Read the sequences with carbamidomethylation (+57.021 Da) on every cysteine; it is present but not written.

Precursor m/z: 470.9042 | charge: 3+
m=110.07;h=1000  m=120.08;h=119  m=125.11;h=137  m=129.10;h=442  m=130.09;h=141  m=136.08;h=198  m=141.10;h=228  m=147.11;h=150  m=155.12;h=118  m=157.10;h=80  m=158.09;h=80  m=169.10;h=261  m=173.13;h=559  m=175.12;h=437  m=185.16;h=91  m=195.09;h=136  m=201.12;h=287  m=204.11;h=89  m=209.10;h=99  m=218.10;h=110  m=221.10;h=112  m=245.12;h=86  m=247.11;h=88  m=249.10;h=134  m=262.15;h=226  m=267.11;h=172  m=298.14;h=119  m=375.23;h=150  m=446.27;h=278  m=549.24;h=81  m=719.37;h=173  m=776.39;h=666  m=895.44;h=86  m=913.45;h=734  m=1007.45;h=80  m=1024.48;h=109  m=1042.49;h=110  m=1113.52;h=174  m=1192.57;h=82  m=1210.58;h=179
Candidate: LSPAEHGGSEAISR - 0.99
Modified residues: none; Elemental formula: C58H95N19O22; Calculated monoisotopic mass: 1409.6899 Da; Error: +0.6 ppm; Intensity explained: 76%; Cleavages seen: 10 of 13; Measured neutral mass: 1409.691 Da; Order not shown by the fragments: L1-S2, G8-E10
Fragment matches:
175.12  y1
262.15  y2
375.23  y3
446.27  y4
719.37  y7
776.39  y8
913.45  y9
1042.49  y10
1113.52  y11
1210.58  y12
201.12  b2
158.09  y1-NH3
245.12  y2-NH3
895.44  y9-H2O
1024.48  y10-H2O
1192.57  y12-H2O
173.13  a2
141.10  internal PA-CO
169.10  internal PA
195.09  internal HG
249.10  internal EH-H2O
267.11  internal EH
298.14  internal PAE
549.24  internal PAEHGG
110.07  Imm-H

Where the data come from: The study's record names Spodoptera frugiperda and Trichoplusia ni. The sample: strain: Sf21; material: cells; extract: tryptic peptides, high pH reversed-phase prefractionated; method: MaxQuant Andromeda peak list, HCD FTMS. The sample was digested using trypsin. Multiply charged fragments may be listed at their singly charged m/z, since the data were charge-deconvoluted.